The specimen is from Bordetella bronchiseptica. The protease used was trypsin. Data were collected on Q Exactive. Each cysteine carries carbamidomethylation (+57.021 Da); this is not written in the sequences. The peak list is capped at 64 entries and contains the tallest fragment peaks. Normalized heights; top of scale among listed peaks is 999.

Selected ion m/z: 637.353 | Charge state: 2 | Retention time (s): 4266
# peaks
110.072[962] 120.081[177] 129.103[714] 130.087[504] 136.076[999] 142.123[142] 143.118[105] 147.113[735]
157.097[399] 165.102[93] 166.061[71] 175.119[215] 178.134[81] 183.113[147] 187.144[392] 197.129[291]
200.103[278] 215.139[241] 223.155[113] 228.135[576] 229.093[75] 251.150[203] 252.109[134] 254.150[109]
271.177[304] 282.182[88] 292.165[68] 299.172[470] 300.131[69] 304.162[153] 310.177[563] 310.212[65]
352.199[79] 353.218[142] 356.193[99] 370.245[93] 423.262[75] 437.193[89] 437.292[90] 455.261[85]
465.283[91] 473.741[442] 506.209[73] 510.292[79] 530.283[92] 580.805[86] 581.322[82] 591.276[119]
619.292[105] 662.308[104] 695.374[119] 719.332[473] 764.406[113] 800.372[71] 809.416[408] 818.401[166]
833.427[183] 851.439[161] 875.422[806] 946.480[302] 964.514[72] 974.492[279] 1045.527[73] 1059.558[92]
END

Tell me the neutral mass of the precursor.
Multiplying (m/z − 1.00728) by 2 gives a neutral mass of 1272.691 Da.

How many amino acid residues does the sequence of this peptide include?
Peptide length = 11 residues.

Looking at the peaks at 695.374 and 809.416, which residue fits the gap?
gap=114.042; residue=asparagine (N); residue mass=114.043

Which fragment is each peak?
m/z 147.113: y1 +K
m/z 310.177: y2 +Y
m/z 423.262: y3 +L
m/z 510.292: y4 +S
m/z 695.374: y6 +NA
m/z 809.416: y7 +N
m/z 946.480: y8 +H
m/z 473.741: y8 2+
m/z 1059.558: y9 +L
m/z 530.283: y9 2+
m/z 580.805: y10 2+ +T
m/z 215.139: b2 +IT
m/z 465.283: b4 +LH
m/z 764.406: b7 +NNA
m/z 851.439: b8 +S
m/z 964.514: b9 +L
m/z 129.103: y1-H2O
m/z 130.087: y1-NH3
m/z 292.165: y2-H2O
m/z 197.129: b2-H2O
m/z 310.212: b3-H2O
m/z 833.427: b8-H2O
m/z 187.144: a2
m/z 223.155: int(LH-CO)
m/z 229.093: int(NN)
m/z 251.150: int(LH)
m/z 252.109: int(HN)
m/z 300.131: int(NNA)
m/z 352.199: int(TLH)
m/z 110.072: H immonium
m/z 136.076: Y immonium

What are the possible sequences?
ITLHNNASLYK, strong, 90%
Likely also present: VGAAVGVGAGTEER (2+, m/z 636.83): b2 157.097, y1 175.119, b3 228.135, b4 299.172, y2 304.162, b6 455.261, y5 591.276, y6 662.308, y7 719.332, y8 818.401, y9 875.422, y10 974.492, y11 1045.527